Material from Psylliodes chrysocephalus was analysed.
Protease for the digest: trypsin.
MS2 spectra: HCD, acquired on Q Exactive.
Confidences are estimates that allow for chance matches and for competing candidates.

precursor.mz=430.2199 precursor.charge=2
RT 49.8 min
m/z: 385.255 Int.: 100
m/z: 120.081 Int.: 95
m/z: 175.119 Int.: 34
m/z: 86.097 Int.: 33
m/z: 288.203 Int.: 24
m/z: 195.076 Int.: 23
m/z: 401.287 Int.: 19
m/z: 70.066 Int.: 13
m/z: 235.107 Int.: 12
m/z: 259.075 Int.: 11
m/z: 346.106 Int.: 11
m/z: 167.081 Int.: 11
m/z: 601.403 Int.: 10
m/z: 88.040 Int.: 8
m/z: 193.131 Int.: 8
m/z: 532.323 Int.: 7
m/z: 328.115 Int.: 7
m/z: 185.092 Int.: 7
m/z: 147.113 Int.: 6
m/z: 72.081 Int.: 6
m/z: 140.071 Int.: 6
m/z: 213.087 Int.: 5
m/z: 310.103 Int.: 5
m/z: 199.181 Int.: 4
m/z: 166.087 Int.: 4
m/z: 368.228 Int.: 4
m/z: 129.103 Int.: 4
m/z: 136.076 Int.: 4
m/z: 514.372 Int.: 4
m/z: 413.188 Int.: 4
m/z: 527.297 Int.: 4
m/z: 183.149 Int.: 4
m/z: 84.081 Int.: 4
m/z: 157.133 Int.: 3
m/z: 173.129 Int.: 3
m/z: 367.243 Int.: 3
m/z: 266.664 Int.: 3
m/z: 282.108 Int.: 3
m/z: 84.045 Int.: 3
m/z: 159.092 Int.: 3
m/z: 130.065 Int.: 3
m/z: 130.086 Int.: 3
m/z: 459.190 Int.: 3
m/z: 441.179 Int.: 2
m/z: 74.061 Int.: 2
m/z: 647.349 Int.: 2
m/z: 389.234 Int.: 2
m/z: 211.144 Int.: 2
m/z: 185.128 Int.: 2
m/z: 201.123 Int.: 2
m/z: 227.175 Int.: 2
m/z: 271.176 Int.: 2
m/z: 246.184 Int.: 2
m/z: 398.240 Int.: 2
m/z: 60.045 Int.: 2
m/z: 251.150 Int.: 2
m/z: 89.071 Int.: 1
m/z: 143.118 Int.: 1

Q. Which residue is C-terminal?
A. Arginine (R)

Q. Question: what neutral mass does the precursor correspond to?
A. 858.425 Da; that is (m/z − 1.00728) times 2.

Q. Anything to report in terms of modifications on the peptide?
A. Yes (cyclisation to pyroglutamate on the N-terminus).

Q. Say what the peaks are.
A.
175.119 → y1 +R
288.203 → y2 +L
385.255 → y3 +P
532.323 → y4 +F
266.664 → y4²⁺
647.349 → y5 +D
213.087 → b2 +[Gln->pyro-Glu]-QT
328.115 → b3 +D
271.176 → y2-NH3
367.243 → y3-H2O
368.228 → y3-NH3
195.076 → b2-H2O
310.103 → b3-H2O
84.045 → a1
185.092 → a2
183.149 → internal PL-CO
211.144 → internal PL
70.066 → imm(P)
74.061 → imm(T)
86.097 → imm(L/I)
88.040 → imm(D)
120.081 → imm(F)

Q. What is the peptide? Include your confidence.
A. [Gln->pyro-Glu]-QTDFPLR
Estimated probability: 0.99

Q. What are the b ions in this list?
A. b2 and b3.

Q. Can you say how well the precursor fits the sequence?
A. Calculated m/z: 430.2191; error: +2.0 ppm.

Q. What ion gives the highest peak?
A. Identity of m/z 385.255: y3 - the last 3 residues (PLR), charge 1+.

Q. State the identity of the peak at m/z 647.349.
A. Ion y5 is the peak at m/z 647.349: the last 5 residues (DFPLR), charge 1+.